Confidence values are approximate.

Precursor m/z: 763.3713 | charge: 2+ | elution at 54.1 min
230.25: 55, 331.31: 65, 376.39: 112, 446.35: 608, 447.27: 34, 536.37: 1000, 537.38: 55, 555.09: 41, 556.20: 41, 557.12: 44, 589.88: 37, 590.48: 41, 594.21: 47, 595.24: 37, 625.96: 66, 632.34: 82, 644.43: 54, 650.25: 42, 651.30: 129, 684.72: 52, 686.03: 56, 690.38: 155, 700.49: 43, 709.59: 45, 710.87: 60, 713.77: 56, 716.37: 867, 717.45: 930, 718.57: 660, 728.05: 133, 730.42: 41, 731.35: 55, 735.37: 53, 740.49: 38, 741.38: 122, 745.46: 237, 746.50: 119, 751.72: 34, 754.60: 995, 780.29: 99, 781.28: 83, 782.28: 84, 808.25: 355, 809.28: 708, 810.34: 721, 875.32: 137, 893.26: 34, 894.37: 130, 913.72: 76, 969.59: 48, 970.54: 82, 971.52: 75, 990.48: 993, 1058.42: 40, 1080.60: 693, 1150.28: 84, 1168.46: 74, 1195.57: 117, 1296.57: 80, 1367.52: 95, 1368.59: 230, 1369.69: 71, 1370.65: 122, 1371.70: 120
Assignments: 376.39 is y1 | 536.37 is y2 | 651.30 is y3 | 780.29 is y4 | 894.37 is y5 | 1080.60 is y6 | 1195.57 is y7 | 331.31 is b1 | 446.35 is b2 | 632.34 is b3 | 875.32 is b5 | 990.48 is b6 | 1150.28 is b7 | 754.60 is prec-H2O++ | 447.27 is b2 M+1 | 537.38 is y2 M+1
Putative peptide: (tmt)-TDWNEDC(cam)K(tmt) (confidence 99%)
Modified residues: a TMT 6/10/11-plex tag on the N-terminus, carbamidomethylation on C7 and a TMT 6/10/11-plex tag on K8 | Theoretical neutral mass: 1524.7284 Da | Intensity explained: 42% | Bond coverage: 7 of 7 | From protein: GRB2-associated and regulator of MAPK protein (Garem1, Q3UFT3) | Residues: 348-355 | Organism: Mus musculus | Neutral mass: 1524.728 Da

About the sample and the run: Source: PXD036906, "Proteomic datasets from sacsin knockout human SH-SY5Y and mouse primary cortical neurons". Sample origin: Mus musculus. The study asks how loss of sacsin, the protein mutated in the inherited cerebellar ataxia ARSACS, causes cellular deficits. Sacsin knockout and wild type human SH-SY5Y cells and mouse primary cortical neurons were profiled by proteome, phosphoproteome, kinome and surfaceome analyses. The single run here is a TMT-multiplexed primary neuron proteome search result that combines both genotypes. Enzyme used for proteolysis: trypsin. Precursor fragmentation: CID. Expect fragment mass errors of up to 0.5 m/z.